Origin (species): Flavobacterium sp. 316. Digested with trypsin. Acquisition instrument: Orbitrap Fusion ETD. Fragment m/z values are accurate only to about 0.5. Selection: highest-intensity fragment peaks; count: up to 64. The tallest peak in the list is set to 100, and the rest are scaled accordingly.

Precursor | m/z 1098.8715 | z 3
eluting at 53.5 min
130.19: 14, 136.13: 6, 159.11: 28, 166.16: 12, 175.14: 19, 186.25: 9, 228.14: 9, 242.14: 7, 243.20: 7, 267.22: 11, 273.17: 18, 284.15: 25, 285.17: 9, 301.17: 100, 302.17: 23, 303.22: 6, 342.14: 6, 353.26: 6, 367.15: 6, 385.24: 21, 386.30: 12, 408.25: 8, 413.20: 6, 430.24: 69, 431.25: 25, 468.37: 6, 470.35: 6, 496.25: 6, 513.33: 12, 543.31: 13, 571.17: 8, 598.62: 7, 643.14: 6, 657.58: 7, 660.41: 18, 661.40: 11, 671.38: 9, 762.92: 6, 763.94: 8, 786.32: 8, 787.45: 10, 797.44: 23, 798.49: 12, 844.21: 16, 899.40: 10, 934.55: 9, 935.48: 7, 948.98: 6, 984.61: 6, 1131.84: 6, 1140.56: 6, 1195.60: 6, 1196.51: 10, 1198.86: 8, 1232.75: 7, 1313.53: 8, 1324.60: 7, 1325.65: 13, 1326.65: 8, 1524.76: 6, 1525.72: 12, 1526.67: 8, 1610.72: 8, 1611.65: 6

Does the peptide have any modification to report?
Yes. On the peptide: carbamidomethylation on C19.

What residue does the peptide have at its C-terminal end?
That is arginine (R).

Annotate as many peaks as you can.
y_1 175.14, y_3 385.24, y_4 513.33, y_5 660.41, y_6 797.44, y_7 934.55, y_9 1195.60, y_10 1324.60, y_12 1524.76, y_12++ 762.92, y_20++ 1198.86, b_2 301.17, b_3 430.24, b_4 543.31, b_5 671.38, b_6 786.32, b_7 899.40, y_4-NH3 496.25, b_2-NH3 284.15, b_3-NH3 413.20, b_10-H2O 1140.56, a_2 273.17, W immonium 159.11, b_3 iso1 431.25, y_6 iso1 798.49, y_7 iso1 935.48

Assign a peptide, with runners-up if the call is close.
YHELQDLGTTIEWAISIEC[+57.0215]THHFQPLR
P(correct): 0.99

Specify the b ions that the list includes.
b2, b3, b4, b5, b6 and b7.

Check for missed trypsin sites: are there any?
No missed sites.